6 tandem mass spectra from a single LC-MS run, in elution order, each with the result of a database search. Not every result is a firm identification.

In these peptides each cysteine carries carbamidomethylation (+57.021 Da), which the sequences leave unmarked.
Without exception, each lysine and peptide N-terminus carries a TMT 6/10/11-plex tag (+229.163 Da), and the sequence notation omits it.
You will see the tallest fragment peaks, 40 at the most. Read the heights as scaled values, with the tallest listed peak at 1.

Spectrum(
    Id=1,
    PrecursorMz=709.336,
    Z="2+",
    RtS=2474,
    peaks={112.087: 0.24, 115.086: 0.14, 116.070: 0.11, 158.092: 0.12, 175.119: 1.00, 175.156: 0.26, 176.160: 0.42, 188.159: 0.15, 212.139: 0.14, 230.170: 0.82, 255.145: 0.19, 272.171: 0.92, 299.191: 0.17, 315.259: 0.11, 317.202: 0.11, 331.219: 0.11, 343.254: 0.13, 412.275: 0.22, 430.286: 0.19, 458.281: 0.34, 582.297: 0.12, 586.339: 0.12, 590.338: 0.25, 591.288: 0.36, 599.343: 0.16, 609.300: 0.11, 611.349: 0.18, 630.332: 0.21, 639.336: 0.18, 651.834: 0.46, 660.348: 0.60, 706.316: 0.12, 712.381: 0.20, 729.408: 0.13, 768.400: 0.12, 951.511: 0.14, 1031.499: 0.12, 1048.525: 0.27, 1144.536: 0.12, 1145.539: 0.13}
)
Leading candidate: IDRDSYS[+79.9663]PR
How sure: high, 90%
Also possible: IDRDS[+79.9663]YSPR, very low, 5%
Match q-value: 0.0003
Fragment annotation under the best match: {"y1": 175.119, "y2": 272.171, "cleaved tag": 230.170, "precursor-H3PO4^2": 660.348, "y5-H3PO4": 591.288, "b2": 458.281, "b7-H3PO4": 1048.525, "R-NH3 immonium": 112.087, "b4-NH3": 712.381, "a2": 430.286, "y2-NH3": 255.145, "b4": 729.408, "b1": 343.254, "y6-H3PO4": 706.316, "y1-NH3": 158.092, "a1": 315.259}

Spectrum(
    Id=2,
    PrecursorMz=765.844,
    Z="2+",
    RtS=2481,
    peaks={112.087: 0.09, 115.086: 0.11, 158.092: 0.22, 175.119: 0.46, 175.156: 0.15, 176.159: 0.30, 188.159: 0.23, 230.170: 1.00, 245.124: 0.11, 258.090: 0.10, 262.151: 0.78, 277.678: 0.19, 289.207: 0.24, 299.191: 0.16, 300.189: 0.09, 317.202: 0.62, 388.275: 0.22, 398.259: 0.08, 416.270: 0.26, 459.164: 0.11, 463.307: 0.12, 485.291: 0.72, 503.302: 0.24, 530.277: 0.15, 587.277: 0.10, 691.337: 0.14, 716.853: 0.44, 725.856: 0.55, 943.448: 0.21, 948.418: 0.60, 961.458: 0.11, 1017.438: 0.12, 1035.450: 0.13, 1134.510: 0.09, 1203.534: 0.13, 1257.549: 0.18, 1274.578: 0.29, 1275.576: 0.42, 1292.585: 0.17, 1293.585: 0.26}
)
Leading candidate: SVS[+79.9663]PCSNVESR
How sure: high, 95%
Also possible: nothing close
Fragment annotation: {"cleaved tag": 230.170, "y2": 262.151, "b3-H3PO4": 485.291, "b1": 317.202, "y8": 948.418, "y1": 175.119, "precursor-H3PO4^2": 716.853, "b2": 416.270, "a1": 289.207, "a2": 388.275, "y1-NH3": 158.092, "b7-H3PO4": 943.448, "y6": 691.337, "y9-H3PO4": 1017.438, "y2-NH3": 245.124, "internal PCSN": 459.164, "y5-NH3": 587.277, "internal PC": 258.090, "R-NH3 immonium": 112.087, "b2-H2O": 398.259}

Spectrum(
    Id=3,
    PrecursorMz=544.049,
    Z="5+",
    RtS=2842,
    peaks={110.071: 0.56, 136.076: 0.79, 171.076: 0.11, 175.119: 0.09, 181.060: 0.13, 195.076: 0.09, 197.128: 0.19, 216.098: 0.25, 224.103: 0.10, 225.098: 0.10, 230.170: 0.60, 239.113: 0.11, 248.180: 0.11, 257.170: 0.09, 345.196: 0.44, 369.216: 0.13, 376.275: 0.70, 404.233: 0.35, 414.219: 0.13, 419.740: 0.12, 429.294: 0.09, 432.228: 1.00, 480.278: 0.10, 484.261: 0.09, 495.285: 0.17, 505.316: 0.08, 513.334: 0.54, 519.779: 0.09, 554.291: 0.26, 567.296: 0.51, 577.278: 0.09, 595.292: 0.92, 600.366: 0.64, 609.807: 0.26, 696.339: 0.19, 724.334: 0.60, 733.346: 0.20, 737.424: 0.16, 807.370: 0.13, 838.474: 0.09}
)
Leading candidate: DSYETSQLDDQS[+79.9663]AETHSHK
How sure: high, 90%
Also possible: nothing close
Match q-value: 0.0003
Fragment annotation: {"b2": 432.228, "b3": 595.292, "Y immonium": 136.076, "y1": 376.275, "y3": 600.366, "cleaved tag": 230.170, "b4": 724.334, "H immonium": 110.071, "y2": 513.334, "a3": 567.296, "b1": 345.196, "a2": 404.233, "y8-H3PO4^2": 554.291, "internal SQ": 216.098, "y11-H3PO4^2": 733.346, "a4": 696.339, "y4": 737.424, "b5-H2O": 807.370, "b2-H2O": 414.219, "y4^2": 369.216, "y5^2": 419.740, "internal TH": 239.113, "internal HS": 225.098, "y7^2": 519.779, "y2^2": 257.170, "y5": 838.474, "b3-H2O": 577.278, "y6^2": 484.261}

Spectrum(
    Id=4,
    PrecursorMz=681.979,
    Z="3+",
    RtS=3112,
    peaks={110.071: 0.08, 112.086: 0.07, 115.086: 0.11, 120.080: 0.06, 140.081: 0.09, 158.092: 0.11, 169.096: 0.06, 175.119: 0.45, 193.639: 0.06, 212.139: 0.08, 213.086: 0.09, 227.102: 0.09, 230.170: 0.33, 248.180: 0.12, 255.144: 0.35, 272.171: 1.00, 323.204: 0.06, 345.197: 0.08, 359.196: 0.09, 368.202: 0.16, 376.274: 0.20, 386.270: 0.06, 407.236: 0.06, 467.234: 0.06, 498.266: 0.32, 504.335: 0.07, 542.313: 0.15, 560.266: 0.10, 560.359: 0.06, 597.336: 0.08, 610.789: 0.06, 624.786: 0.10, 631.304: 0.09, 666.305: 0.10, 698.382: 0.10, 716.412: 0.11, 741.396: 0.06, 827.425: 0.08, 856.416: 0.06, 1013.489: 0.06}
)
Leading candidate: RFSDS[+79.9663]EGEETVPEPR
How sure: moderate, 65%
Also possible: RFS[+79.9663]DSEGEETVPEPR, very low, 30%
Fragment annotation under the best match: {"y2": 272.171, "y1": 175.119, "y2-NH3": 255.144, "cleaved tag": 230.170, "y4": 498.266, "b4^2": 368.202, "y1-NH3": 158.092, "b9-H3PO4^2": 624.786, "y6": 698.382, "b8-H3PO4^2": 560.266, "b4-H2O^2": 359.196, "internal PE": 227.102, "y5": 597.336, "y7": 827.425, "R-NH3 immonium": 112.086, "b1": 386.270, "b1^2": 193.639, "y9": 1013.489, "F immonium": 120.080, "b6-H3PO4^2": 467.234}

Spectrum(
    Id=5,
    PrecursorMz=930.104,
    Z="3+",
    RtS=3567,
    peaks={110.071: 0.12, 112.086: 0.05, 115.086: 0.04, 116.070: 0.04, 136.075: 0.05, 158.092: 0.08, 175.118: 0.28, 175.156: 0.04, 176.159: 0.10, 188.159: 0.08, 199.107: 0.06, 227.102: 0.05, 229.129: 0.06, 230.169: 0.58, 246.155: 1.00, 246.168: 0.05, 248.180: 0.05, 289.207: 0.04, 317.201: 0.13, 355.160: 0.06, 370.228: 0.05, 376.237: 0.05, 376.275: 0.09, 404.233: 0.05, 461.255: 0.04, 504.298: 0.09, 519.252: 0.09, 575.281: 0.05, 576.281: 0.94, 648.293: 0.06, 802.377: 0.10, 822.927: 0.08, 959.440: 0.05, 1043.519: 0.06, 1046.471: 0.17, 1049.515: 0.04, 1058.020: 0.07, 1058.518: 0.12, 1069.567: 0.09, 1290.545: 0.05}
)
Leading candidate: SSGDPEQIKEDSLS[+79.9663]EESADAR
How sure: high, 90%
Also possible: SSGDPEQIKEDS[+79.9663]LSEESADAR, very low, 10%
Fragment annotation under the best match: {"y2": 246.155, "b4": 576.281, "cleaved tag": 230.169, "y1": 175.118, "y10-H3PO4": 1046.471, "b1": 317.201, "y17-H3PO4^2 13C": 1058.518, "b6": 802.377, "y5": 519.252, "y1-NH3": 158.092, "b11^2": 822.927, "y17-H3PO4^2": 1058.020, "b8": 1043.519, "y2-NH3": 229.129, "internal PEQ": 355.160, "internal PE-CO": 199.107, "y6": 648.293, "internal PE": 227.102, "R-NH3 immonium": 112.086, "y12-H3PO4": 1290.545, "a2": 376.237, "b2": 404.233, "y9-H3PO4": 959.440, "b3": 461.255, "a1": 289.207}

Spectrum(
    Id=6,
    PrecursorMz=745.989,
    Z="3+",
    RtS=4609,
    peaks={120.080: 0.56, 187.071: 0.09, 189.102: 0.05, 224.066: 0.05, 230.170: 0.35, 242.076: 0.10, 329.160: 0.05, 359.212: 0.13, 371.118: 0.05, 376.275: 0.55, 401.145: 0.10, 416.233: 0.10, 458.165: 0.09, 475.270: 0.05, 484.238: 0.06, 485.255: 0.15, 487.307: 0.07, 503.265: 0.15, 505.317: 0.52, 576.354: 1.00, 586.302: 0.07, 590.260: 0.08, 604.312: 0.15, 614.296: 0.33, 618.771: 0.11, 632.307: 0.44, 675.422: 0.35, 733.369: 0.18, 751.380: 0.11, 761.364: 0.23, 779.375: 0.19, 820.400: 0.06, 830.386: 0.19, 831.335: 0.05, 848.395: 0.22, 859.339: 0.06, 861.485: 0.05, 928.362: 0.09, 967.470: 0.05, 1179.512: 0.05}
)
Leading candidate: EGSEFS[+79.9663]FS[+79.9663]DGEVAEK
How sure: very high, 98%
Also possible: nothing close
Fragment annotation: {"y3": 576.354, "F immonium": 120.080, "y1": 376.275, "y2": 505.317, "b4": 632.307, "cleaved tag": 230.170, "y4": 675.422, "b4-H2O": 614.296, "b5-H2O": 761.364, "b6-H3PO4": 848.395, "b5": 779.375, "b3-H2O": 485.255, "a4": 604.312, "b3": 503.265, "b1": 359.212, "a5": 751.380, "b2": 416.233, "b6-H2O": 928.362, "internal GE": 187.071, "y2-H2O": 487.307, "y6": 861.485, "a3": 475.270}

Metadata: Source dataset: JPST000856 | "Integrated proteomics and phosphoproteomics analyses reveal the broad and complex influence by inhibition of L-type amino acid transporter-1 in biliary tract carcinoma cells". Taxonomy: Homo sapiens. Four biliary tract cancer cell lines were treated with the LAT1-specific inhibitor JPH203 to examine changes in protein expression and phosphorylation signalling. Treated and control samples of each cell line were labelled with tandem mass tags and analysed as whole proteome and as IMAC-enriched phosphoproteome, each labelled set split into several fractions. Sample conditions: strain: KKU-100; material: biliary tract cancer cells; extract: IMAC phosphopeptide enrichment. Enzyme: trypsin. Mass spectrometer used: Q Exactive.